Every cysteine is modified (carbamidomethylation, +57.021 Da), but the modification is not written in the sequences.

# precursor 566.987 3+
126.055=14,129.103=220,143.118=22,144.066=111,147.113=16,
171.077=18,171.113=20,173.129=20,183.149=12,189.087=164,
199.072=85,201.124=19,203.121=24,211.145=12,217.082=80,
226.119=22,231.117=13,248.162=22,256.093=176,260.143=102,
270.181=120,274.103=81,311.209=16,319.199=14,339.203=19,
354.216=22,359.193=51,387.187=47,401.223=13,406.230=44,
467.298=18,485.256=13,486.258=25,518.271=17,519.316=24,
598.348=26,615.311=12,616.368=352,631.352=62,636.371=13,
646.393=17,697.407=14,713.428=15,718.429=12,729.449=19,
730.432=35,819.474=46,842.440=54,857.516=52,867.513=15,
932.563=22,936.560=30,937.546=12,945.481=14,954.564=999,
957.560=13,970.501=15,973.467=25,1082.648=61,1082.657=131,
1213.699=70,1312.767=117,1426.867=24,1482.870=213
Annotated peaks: [(147.113, "y1"), (248.162, "y2"), (319.199, "y3"), (406.230, "y4"), (519.316, "y5"), (616.368, "y6"), (729.449, "y7"), (857.516, "y9"), (954.564, "y10"), (1082.657, "y11"), (1213.699, "y12"), (1312.767, "y13"), (713.428, "y14(2+)"), (1482.870, "y15"), (217.082, "b2"), (274.103, "b3"), (387.187, "b4"), (486.258, "b5"), (842.440, "b8"), (970.501, "b10"), (129.103, "y1-H2O"), (598.348, "y6-H2O"), (936.560, "y10-H2O"), (937.546, "y10-NH3"), (199.072, "b2-H2O"), (256.093, "b3-H2O"), (189.087, "a2"), (359.193, "a4"), (143.118, "internal GL-CO"), (171.113, "internal GL"), (173.129, "internal LS-CO"), (183.149, "internal LP-CO"), (201.124, "internal LS"), (203.121, "internal VM-CO"), (211.145, "internal LP"), (226.119, "internal PGA"), (231.117, "internal VM"), (260.143, "internal MK"), (270.181, "internal GLV"), (339.203, "internal PGAL"), (354.216, "internal KPGA"), (401.223, "internal GLVM")]
Best candidate: DTGLVMKPGALPLSATK (0.99)
Modifications: none
Formula: C75H131N19O23S
Theoretical neutral mass: 1697.9386 Da
Cleavages seen: 14 of 16
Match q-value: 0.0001
Observed mass: 1697.939 Da
Stretches of unproven order: D1-T2, G9-A10

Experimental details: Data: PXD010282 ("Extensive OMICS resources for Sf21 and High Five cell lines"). Species listed for the study: Spodoptera frugiperda and Trichoplusia ni. Recorded for this sample: strain: High Five; material: cells; extract: tryptic peptides, high pH reversed-phase prefractionated; method: MaxQuant Andromeda peak list, HCD FTMS. The protein sample was treated with trypsin for digestion. Fragment peaks have been charge-reduced to 1+ wherever their charge could be determined.